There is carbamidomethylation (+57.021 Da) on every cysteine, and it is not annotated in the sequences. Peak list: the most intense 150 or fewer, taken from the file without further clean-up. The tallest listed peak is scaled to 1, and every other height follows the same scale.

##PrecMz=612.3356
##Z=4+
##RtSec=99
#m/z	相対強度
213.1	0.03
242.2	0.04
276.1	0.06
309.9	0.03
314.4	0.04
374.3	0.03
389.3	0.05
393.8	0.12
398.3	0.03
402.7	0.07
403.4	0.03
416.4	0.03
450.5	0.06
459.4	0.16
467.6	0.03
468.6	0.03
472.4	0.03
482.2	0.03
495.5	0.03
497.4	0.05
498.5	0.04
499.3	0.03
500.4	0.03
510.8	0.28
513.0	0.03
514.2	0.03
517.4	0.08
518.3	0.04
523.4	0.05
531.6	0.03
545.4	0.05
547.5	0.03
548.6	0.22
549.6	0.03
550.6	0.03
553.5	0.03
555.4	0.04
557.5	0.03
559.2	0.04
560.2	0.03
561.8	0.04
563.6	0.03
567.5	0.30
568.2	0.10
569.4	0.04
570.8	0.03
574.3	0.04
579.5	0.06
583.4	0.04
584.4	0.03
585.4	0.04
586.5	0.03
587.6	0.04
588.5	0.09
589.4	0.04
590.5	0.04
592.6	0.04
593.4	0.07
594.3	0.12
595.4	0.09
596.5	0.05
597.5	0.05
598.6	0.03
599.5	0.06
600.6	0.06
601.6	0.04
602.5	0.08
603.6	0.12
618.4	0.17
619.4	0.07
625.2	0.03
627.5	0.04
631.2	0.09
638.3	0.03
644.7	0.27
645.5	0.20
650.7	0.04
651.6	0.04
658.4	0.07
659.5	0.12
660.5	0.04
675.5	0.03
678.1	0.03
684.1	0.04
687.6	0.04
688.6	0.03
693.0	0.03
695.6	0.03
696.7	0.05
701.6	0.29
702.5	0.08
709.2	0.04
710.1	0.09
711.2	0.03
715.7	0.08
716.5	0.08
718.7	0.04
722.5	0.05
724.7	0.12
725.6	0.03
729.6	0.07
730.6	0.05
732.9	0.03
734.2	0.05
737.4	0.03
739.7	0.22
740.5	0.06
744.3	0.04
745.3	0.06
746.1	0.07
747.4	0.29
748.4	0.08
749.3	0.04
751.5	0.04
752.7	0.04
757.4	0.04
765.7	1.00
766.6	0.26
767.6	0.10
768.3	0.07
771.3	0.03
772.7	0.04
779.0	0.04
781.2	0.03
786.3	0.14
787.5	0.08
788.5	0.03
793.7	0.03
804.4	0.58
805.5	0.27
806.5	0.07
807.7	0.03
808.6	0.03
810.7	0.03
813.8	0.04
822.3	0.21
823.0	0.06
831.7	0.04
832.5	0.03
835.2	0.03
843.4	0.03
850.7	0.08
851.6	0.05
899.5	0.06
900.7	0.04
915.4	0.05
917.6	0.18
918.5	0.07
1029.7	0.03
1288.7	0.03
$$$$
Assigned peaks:
* 389.3 = y3 +IEK
* 517.4 = y4 +Q
* 618.4 = y5 +T
* 747.4 = y6 +E
* 804.4 = y7 +G
* 917.6 = y8 +L
* 459.4 = y8^2
* 213.1 = b2 +LV
* 398.3 = b4 +NA
* 497.4 = b5 +V
* 588.5 = b11^2
* 1288.7 = b12 +I
* 701.6 = b13^2 +L
* 765.7 = b14^2 +Q
* 822.3 = b15^2 +L
* 786.3 = y7-H2O
* 619.4 = y5 13C
* 748.4 = y6 13C
* 787.5 = y7-H2O 13C
* 805.5 = y7 13C
* 918.5 = y8 13C
Top hit: LVNAVQQDVHAILQLGETQIEK, secure, 99%
Modified residues: none
Calculated monoisotopic mass: 2445.3227 Da
Bond coverage: 12 of 21
Stretches of unproven order: L1-V2, N3-A4, Q6-A11, I20-K22

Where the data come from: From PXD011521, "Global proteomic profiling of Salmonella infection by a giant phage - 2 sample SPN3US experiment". Peptides were generated by digestion with trypsin. The mass spectrometer used for acquisition was LTQ Orbitrap Velos. Fragments were measured at unit resolution, so match them within 0.5 m/z.